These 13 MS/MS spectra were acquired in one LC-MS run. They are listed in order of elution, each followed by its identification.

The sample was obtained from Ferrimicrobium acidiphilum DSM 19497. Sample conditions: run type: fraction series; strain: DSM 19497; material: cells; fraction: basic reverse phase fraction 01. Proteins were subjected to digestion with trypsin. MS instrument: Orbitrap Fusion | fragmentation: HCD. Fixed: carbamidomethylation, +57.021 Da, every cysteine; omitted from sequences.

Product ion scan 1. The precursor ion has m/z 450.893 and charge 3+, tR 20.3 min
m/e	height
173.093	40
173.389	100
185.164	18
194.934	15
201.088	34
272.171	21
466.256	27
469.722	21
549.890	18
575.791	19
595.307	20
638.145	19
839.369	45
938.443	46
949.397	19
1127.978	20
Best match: AELVVDEEGHPR (confidence 90%)
Mods: none
Formula: C57H91N17O21
Theoretical neutral mass: 1349.6575 Da
Share of listed intensity explained: 57%
Annotation: 173.093 is a2, 201.088 is b2, 272.171 is y2, 466.256 is y4, 469.722 is y8++, 575.791 is y10++, 595.307 is y5, 839.369 is y7, 938.443 is y8

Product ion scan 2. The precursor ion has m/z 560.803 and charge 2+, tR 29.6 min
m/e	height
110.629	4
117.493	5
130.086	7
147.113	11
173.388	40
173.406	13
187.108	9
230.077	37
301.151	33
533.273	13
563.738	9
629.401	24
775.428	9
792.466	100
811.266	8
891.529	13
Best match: GGDVYQQLLK (confidence 90%)
Mods: none
Formula: C50H81N13O16
Theoretical neutral mass: 1119.5924 Da
Share of listed intensity explained: 64%
Annotation: 130.086 is y1-NH3, 147.113 is y1, 230.077 is b3, 533.273 is internal YQQL, 629.401 is y5, 775.428 is y6-NH3, 792.466 is y6, 891.529 is y7

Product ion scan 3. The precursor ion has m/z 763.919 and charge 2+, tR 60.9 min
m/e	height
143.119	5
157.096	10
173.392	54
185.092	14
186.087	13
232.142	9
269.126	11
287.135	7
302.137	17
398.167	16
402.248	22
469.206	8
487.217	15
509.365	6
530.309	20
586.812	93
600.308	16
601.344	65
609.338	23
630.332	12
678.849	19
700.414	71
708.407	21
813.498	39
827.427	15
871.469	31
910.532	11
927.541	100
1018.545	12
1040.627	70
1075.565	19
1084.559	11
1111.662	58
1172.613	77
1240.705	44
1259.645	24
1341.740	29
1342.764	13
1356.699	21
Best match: NATEALNLVAQGLGR (confidence 99%)
Mods: none
Formula: C64H111N21O22
Theoretical neutral mass: 1525.8213 Da
Share of listed intensity explained: 53%
Annotation: 186.087 is b2, 232.142 is y2, 269.126 is b3-H2O, 287.135 is b3, 302.137 is internal ATE, 398.167 is b4-H2O, 402.248 is y4, 469.206 is b5-H2O, 487.217 is b5, 530.309 is y5, 601.344 is y6, 700.414 is y7, 813.498 is y8, 827.427 is b8, 927.541 is y9, 1040.627 is y10, 1111.662 is y11, 1240.705 is y12
Further peaks fit a co-eluting peptide: VAPSPGFYVSYIAR [z=2] - 609.338 is y5, 708.407 is y6, 871.469 is y7, 1018.545 is y8, 1075.565 is y9, 1172.613 is y10, 1259.645 is y11, 1356.699 is y12

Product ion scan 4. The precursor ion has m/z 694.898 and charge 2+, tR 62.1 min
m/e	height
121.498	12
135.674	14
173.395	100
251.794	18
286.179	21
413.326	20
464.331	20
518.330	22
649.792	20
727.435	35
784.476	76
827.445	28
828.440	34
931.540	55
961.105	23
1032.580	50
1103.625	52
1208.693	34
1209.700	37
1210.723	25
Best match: TAIATFGPSLAAIR (confidence 90%)
Mods: none
Formula: C63H105N17O18
Theoretical neutral mass: 1387.7823 Da
Share of listed intensity explained: 47%
Annotation: 286.179 is b3, 727.435 is y7, 784.476 is y8, 828.440 is b9-H2O, 931.540 is y9, 1032.580 is y10, 1103.625 is y11

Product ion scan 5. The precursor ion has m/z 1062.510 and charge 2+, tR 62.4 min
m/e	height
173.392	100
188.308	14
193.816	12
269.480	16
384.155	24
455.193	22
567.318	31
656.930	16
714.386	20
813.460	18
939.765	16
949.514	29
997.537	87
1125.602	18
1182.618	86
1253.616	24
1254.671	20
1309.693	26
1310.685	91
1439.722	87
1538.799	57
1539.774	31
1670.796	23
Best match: YGYAMVEGAGGAPSVFSYGLK (confidence 99%)
Mods: none
Formula: C98H142N22O29S
Theoretical neutral mass: 2123.0034 Da
Share of listed intensity explained: 62%
Annotation: 384.155 is b3, 455.193 is b4, 567.318 is y5, 714.386 is y6, 813.460 is y7, 997.537 is y9, 1125.602 is y11, 1182.618 is y12, 1310.685 is y14, 1439.722 is y15, 1538.799 is y16

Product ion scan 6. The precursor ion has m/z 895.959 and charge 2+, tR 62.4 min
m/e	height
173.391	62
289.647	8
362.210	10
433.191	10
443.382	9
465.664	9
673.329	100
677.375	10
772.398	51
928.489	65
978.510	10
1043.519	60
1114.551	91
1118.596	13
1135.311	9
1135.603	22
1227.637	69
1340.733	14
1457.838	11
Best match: AMTFLLADGVVPTNEGR (confidence 90%)
Mods: none
Formula: C78H127N21O25S
Theoretical neutral mass: 1789.9033 Da
Share of listed intensity explained: 78%
Annotation: 362.210 is internal TFL, 433.191 is b4-H2O, 673.329 is y6, 677.375 is b6, 772.398 is y7, 928.489 is y9, 1043.519 is y10, 1114.551 is y11, 1118.596 is b11, 1227.637 is y12, 1340.733 is y13

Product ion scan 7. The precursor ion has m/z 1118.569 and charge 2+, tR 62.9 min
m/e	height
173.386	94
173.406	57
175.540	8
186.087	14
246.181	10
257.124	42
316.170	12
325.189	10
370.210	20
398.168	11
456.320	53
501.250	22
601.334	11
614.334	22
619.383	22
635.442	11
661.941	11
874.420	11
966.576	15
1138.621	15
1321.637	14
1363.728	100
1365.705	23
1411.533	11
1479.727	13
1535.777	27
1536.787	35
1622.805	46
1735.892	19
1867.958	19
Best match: GQALMLSGDPQGDSLFYPIVK (confidence 99%)
Mods: none
Formula: C101H158N24O31S
Theoretical neutral mass: 2235.1246 Da
Share of listed intensity explained: 62%
Annotation: 186.087 is b2, 246.181 is y2, 257.124 is b3, 316.170 is internal ALM, 370.210 is b4, 398.168 is internal GDPQ, 456.320 is y4, 501.250 is b5, 614.334 is b6, 619.383 is y5, 966.576 is y8, 1138.621 is y10, 1363.728 is y12, 1535.777 is y14, 1536.787 is y14 isotope, 1622.805 is y15, 1735.892 is y16

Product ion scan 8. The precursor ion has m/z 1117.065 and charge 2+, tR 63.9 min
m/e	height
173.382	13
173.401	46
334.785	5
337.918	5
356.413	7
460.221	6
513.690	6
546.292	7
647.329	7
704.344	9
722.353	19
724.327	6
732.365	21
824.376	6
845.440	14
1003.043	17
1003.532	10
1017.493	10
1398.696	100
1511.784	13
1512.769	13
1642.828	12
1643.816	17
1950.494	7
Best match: LGSYGIMLPGQVGDLPDLEMK (confidence 90%)
Mods: none
Formula: C99H161N23O31S2
Theoretical neutral mass: 2232.1170 Da
Share of listed intensity explained: 54%
Annotation: 460.221 is b5-H2O, 704.344 is b7-H2O, 722.353 is b7, 732.365 is y6, 845.440 is y7, 1017.493 is y9, 1398.696 is y13, 1511.784 is y14, 1642.828 is y15

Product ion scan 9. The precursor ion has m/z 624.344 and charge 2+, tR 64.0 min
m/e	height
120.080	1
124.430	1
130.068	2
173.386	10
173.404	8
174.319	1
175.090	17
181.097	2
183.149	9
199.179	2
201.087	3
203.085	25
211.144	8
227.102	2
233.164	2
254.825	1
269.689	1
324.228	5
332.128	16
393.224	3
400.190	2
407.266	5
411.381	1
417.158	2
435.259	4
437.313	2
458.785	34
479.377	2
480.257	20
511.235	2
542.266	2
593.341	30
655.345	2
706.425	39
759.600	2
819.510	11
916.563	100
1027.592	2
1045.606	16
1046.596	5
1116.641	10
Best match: MAEPIIISFAR (confidence 99%)
Mods: none
Formula: C57H94N14O15S
Theoretical neutral mass: 1246.6744 Da
Share of listed intensity explained: 87%
Annotation: 120.080 is imm F, 175.090 is a2, 183.149 is internal PI-CO, 201.087 is internal AE, 203.085 is b2, 211.144 is internal PI, 227.102 is internal EP, 324.228 is internal PII, 332.128 is b3, 393.224 is y3, 437.313 is internal PIII, 458.785 is y8++, 480.257 is y4, 542.266 is b5, 593.341 is y5, 655.345 is b6, 706.425 is y6, 819.510 is y7, 916.563 is y8, 1027.592 is y9-H2O, 1045.606 is y9, 1116.641 is y10

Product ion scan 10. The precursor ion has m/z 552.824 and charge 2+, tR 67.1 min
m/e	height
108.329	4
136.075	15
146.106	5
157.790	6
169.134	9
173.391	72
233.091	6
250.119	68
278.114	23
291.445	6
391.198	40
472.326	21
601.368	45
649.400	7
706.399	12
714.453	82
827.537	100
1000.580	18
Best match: NYLIEALLR (confidence 99%)
Mods: none
Formula: C51H85N13O14
Theoretical neutral mass: 1103.6339 Da
Share of listed intensity explained: 73%
Annotation: 136.075 is imm Y, 250.119 is a2, 278.114 is b2, 391.198 is b3, 472.326 is y4, 601.368 is y5, 714.453 is y6, 827.537 is y7

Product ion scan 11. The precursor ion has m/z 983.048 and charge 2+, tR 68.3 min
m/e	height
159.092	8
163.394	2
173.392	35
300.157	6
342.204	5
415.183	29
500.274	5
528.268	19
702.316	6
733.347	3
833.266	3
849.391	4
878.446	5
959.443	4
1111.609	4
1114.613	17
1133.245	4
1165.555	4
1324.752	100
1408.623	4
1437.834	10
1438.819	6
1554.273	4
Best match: DALDIIPLPSSLEEALLR (confidence 90%)
Mods: none
Formula: C88H149N21O29
Theoretical neutral mass: 1964.0830 Da
Share of listed intensity explained: 67%
Annotation: 300.157 is b3, 342.204 is internal LDI, 415.183 is b4, 500.274 is y9-H2O++, 528.268 is b5, 1114.613 is y10, 1324.752 is y12, 1437.834 is y13

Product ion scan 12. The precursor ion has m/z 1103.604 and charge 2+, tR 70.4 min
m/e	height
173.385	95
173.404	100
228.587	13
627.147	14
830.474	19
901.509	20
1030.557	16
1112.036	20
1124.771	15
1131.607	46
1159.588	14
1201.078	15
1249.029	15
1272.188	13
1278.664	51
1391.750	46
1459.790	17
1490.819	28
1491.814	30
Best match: TVLTSDVVLFTEAGLSAIVDR (confidence 90%)
Mods: none
Formula: C98H164N24O33
Theoretical neutral mass: 2205.1893 Da
Share of listed intensity explained: 44%
Annotation: 830.474 is y8, 901.509 is y9, 1030.557 is y10, 1131.607 is y11, 1278.664 is y12, 1391.750 is y13, 1490.819 is y14, 1491.814 is y14 isotope

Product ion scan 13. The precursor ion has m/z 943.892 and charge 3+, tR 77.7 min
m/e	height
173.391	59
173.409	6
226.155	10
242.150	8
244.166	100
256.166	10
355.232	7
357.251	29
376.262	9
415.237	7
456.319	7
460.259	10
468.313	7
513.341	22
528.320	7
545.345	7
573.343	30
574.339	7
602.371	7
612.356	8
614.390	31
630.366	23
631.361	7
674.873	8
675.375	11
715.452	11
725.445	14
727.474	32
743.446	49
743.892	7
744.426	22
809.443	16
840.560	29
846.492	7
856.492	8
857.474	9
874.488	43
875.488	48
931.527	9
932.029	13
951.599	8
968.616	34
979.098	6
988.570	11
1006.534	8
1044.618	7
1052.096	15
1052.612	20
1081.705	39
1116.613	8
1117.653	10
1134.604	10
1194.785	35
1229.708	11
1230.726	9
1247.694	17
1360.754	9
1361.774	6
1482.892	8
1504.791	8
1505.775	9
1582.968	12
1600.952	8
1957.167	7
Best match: AALFGLGIMPYITSSIIIQLLTGVIPK (confidence 99%)
Mods: none
Formula: C135H225N29O34S
Theoretical neutral mass: 2828.6489 Da
Share of listed intensity explained: 67%
Annotation: 226.155 is y2-H2O, 242.150 is internal IQ, 244.166 is y2, 256.166 is b3, 355.232 is y7-H2O++, 357.251 is y3, 415.237 is internal LGIM, 456.319 is y4, 460.259 is b5, 513.341 is y5, 545.345 is a6, 573.343 is b6, 602.371 is a7, 612.356 is b7-H2O, 614.390 is y6, 630.366 is b7, 715.452 is a8, 725.445 is b8-H2O, 727.474 is y7, 743.446 is b8, 840.560 is y8, 846.492 is a9, 874.488 is b9, 875.488 is b9 isotope, 951.599 is y9-NH3, 968.616 is y9, 1081.705 is y10, 1134.604 is b11, 1194.785 is y11, 1247.694 is b12, 1504.791 is b15-H2O, 1582.968 is y15